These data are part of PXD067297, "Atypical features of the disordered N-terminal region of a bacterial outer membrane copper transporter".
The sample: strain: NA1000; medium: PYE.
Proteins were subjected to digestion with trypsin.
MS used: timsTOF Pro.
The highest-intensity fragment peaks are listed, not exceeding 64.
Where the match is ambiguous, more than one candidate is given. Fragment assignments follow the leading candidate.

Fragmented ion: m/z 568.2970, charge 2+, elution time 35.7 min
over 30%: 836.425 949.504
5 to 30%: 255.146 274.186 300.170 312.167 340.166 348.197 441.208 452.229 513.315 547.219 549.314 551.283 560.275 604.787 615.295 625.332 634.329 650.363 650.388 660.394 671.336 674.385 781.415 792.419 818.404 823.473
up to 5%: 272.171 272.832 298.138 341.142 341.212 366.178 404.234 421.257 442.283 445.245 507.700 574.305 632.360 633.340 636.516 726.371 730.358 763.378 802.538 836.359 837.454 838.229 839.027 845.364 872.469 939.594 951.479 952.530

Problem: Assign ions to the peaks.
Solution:
- 274.186: y2 +VR
- 421.257: y3 +F
- 549.314: y4 +Q
- 650.363: y5 +T
- 836.425: y7 +GE
- 949.504: y8 +L
- 300.170: b2 +WL
- 404.234: y3-17
- 632.360: y5-18
- 633.340: y5-17
- 818.404: y7-18
- 272.171: a2

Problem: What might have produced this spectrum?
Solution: WLGETQFVR
Confidence: 99%

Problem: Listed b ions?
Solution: b2.

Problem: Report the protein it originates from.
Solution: Cell division coordinator CpoB (ybgF, A0A0H3CBB8), residues 201 to 209.

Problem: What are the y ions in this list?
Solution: y2, y3, y4, y5, y7 and y8.

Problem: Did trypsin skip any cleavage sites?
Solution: None were missed.